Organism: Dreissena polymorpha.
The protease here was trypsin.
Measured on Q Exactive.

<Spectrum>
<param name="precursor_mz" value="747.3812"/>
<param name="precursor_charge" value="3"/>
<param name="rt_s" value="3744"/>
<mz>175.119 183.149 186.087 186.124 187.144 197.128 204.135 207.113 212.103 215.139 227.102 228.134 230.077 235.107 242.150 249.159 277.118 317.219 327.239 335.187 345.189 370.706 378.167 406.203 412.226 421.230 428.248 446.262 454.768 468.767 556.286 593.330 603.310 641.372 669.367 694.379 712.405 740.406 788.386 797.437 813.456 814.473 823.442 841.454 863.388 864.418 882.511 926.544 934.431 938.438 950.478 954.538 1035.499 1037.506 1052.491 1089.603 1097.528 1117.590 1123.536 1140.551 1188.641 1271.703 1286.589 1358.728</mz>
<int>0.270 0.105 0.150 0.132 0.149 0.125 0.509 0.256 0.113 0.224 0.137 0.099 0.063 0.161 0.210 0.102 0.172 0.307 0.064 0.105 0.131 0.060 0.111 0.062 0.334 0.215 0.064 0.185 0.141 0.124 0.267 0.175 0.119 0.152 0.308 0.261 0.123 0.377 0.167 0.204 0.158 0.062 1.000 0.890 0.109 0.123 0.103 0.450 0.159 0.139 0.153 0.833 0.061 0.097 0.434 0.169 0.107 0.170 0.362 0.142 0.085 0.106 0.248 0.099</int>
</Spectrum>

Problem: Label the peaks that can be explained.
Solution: 823.442 (b8-H2O) | 841.454 (b8) | 954.538 (b9) | 204.135 (y2) | 926.544 (a9) | 1052.491 (y9) | 740.406 (b7) | 1123.536 (y10) | 412.226 (b8-H2O^2+) | 669.367 (b6) | 317.219 (y3) | 556.286 (b5) | 694.379 (y6) | 207.113 (internal YA-CO) | 1286.589 (y11) | 215.139 (internal TI) | 421.230 (b8^2+) | 446.262 (y4) | 593.330 (y5) | 277.118 (internal FE) | 1117.590 (b10) | 1089.603 (a10) | 235.107 (internal YA) | 813.456 (a8) | 641.372 (a6) | 186.087 (internal AN) | 187.144 (internal TI-CO) | 938.438 (y8) | 186.124 (y2-H2O) | 345.189 (b3) | 197.128 (internal TI-H2O) | 468.767 (b9-H2O^2+) | 212.103 (internal PN) | 378.167 (internal ETF) | 335.187 (b6^2+) | 228.134 (internal NI) | 1188.641 (b11) | 428.248 (y4-H2O) | 230.077 (internal ND) | 370.706 (b7^2+)

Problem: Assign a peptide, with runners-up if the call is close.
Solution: TSRPNIATIYANDETFEIGK
Probability: 99%